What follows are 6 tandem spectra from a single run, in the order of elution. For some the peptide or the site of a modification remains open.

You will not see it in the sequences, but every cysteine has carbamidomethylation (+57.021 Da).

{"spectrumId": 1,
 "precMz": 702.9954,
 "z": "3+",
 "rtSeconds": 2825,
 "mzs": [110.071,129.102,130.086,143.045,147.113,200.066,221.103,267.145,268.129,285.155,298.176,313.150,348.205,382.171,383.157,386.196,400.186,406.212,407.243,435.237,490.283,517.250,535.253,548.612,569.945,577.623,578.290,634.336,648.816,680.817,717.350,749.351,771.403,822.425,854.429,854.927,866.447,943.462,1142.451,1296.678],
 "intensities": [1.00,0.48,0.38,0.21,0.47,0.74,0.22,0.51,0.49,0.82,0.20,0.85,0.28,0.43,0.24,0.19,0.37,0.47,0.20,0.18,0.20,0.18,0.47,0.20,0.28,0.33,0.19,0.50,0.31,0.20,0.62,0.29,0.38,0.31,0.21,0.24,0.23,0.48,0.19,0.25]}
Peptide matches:
  [Carbamyl]-N[Deamidated]GLSPLHMAAQGDHVECVK, 55%
  [Carbamyl]-NGLSPLHMAAQ[Deamidated]GDHVECVK, 5%
Annotated peaks under the best match: imm. H 110.071; y1-H2O 129.102; y1-NH3 130.086; y1 147.113; y4++ 268.129; LSP internal 298.176; PLH internal 348.205; y6++ 386.196; y3 406.212; SPLH internal 435.237; y4 535.253

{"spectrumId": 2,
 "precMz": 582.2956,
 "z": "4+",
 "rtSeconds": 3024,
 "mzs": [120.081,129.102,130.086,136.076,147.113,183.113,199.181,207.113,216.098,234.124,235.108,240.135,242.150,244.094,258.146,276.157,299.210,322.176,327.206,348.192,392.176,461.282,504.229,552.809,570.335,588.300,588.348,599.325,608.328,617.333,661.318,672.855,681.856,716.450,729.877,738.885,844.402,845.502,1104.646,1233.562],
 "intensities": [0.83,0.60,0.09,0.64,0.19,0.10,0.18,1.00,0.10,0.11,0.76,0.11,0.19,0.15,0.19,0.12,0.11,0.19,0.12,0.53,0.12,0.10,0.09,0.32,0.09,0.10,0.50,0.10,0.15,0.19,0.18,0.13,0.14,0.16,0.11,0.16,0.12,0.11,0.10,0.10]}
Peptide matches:
  AYLLQNFNEEGTTEKPSKEK, 90%
Annotated peaks: imm. F 120.081; y1-H2O 129.102; y1-NH3 130.086; imm. Y 136.076; y1 147.113; a2 207.113; NE-CO internal 216.098; b2 235.108; LQ internal 242.150; NE internal 244.094; y2-H2O 258.146; y2 276.157; b3 348.192; b4 461.282; y10++ 552.809; y5-H2O 570.335

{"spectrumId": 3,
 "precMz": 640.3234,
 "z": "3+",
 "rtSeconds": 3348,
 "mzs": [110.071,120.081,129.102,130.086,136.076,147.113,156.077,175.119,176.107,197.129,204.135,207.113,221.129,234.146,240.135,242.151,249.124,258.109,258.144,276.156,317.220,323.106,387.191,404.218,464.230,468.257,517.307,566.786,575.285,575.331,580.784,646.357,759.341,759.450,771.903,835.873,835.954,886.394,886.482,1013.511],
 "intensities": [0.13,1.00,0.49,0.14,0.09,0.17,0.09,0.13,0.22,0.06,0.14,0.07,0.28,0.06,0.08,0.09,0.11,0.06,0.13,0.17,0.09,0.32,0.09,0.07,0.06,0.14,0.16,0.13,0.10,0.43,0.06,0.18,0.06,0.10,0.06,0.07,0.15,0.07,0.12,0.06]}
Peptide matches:
  FTKDRYDSFIELQEK, 90%
Annotated peaks: imm. F 120.081; y1-H2O 129.102; y1-NH3 130.086; imm. Y 136.076; y1 147.113; a2 221.129; b2 249.124; y2-H2O 258.144; y2 276.156; y3-NH3 387.191; y3 404.218

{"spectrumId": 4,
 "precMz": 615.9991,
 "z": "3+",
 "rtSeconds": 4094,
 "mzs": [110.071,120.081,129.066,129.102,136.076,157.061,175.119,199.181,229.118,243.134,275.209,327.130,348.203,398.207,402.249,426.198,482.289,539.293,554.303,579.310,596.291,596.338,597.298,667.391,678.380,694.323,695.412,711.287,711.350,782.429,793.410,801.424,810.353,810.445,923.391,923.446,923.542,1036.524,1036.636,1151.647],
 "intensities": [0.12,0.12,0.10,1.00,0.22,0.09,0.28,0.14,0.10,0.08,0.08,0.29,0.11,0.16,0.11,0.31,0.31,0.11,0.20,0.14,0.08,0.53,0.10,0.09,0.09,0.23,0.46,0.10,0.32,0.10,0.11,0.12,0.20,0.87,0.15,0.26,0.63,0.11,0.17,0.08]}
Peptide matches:
  [Acetyl]-DVKPDNVLLDVNGHIR, 90%
Annotated peaks: imm. H 110.071; y1 175.119; a2 229.118; y6++ 348.203; y4 482.289; PDNVL internal 539.293; y5-NH3 579.310; y5 596.338; b5 597.298; y6-NH3 678.380; b6-NH3 694.323; y6 695.412; b6 711.350; y7-NH3 793.410; y7 810.445

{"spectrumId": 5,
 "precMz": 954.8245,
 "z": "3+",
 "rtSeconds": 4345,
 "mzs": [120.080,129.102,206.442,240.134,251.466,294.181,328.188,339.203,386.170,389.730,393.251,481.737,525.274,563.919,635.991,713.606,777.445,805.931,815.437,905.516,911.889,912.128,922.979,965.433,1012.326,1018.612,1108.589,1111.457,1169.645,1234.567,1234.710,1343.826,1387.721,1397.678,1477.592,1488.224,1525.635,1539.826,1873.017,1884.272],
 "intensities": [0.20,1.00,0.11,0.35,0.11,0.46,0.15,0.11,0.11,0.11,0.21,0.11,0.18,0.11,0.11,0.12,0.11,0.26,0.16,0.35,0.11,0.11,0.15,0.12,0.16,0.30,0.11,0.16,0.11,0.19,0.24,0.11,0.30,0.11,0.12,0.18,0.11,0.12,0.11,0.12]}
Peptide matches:
  [Gln->pyro-Glu]-QKVGELKDDDFEKISELGAGNGGVVFK, 60%
Annotated peaks: imm. F 120.080; y1-H2O 129.102; b2 240.134; y2 294.181; b3 339.203; y3 393.251; b5 525.274

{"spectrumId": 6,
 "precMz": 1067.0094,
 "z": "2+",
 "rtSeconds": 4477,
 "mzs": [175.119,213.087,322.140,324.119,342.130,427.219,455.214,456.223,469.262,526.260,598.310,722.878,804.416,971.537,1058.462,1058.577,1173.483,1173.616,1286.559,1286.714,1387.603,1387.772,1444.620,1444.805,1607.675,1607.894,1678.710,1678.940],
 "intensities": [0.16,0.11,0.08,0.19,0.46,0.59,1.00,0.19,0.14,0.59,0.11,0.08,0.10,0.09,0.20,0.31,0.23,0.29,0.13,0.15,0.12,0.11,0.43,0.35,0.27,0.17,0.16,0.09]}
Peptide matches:
  [Gln->pyro-Glu]-QTEIAYGTLDSGSTKEFFR, 90%
Annotated peaks: y1 175.119; b2 213.087; YGT internal 322.140; b3-H2O 324.119; b3 342.130; a4 427.219; b4 455.214; b10-NH3 1058.462

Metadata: The sample is from Homo sapiens. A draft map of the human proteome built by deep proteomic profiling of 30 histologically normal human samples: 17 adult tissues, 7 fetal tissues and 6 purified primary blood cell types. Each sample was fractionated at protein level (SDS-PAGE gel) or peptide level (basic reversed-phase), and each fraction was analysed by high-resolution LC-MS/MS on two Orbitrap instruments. Conditions of this sample: clinical group: histologically normal; time: adult; material: frontal cortex; extract: basic reversed-phase peptide fractionation; method: basic reversed-phase fractionation, LTQ Orbitrap Elite; fraction: 17. The protease used was trypsin. For these spectra the fragmentation method was HCD.